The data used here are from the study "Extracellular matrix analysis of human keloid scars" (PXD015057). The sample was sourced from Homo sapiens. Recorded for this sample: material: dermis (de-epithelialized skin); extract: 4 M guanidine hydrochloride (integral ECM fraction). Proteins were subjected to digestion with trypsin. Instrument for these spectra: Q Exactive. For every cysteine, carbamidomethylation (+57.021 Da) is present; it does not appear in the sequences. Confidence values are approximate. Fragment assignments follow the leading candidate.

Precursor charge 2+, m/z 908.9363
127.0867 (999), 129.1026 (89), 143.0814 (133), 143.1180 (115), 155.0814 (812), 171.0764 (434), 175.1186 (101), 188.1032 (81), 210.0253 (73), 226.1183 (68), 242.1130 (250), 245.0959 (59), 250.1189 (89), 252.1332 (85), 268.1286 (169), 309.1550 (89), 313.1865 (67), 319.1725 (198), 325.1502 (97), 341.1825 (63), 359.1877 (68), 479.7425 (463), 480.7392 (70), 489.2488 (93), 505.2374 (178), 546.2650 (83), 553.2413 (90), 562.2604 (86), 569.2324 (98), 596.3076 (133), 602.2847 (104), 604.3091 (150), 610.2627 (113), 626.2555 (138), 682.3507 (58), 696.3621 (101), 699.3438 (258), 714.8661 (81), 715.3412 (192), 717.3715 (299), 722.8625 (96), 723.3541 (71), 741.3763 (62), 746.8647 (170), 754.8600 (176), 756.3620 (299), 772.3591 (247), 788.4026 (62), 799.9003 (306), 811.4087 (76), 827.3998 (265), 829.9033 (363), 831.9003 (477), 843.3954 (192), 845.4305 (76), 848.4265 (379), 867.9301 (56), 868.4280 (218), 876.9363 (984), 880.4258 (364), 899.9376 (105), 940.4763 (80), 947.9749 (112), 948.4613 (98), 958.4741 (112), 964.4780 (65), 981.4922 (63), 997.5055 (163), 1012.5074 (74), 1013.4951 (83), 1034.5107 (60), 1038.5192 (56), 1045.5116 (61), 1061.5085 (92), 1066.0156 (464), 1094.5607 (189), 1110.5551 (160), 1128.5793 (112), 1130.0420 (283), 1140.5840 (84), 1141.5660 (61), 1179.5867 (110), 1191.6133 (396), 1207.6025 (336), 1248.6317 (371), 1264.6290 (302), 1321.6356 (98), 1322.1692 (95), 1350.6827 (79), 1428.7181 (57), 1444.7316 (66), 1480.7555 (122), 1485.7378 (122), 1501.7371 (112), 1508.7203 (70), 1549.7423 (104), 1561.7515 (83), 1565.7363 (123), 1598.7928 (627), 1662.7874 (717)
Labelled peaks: 175.12 = y1; 319.17 = y3; 505.24 = y5; 602.28 = y6; 699.34 = y7; 756.36 = y8; 827.40 = y9; 940.48 = y10; 997.51 = y11; 1110.56 = y12; 1207.60 = y13; 604.31 = y13²⁺; 1264.63 = y14; 746.86 = y16²⁺; 1549.74 = y17; 1662.79 = y18; 831.90 = y18²⁺; 880.43 = y19²⁺; 155.08 = b2; 268.13 = b3; 325.15 = b4; 553.24 = b6; 610.26 = b7; 1061.51 = b12; 250.12 = b3-H2O; 127.09 = a2; 899.94 = precursor-H2O²⁺; 226.12 = int. AGP; 252.13 = int. GPP; 309.16 = int. GPPG
Likeliest peptide: GPP[Oxidation]GPMGPP[Oxidation]GLAGPPGESGR
Confidence: 30%
Other possibilities: GPP[Oxidation]GPM[Oxidation]GPPGLAGPPGESGR (confidence 15%); GPP[Oxidation]GP[Oxidation]MGPPGLAGPPGESGR (confidence 15%)
These differ only in where the modification sits.
Observed mass: 1815.858 Da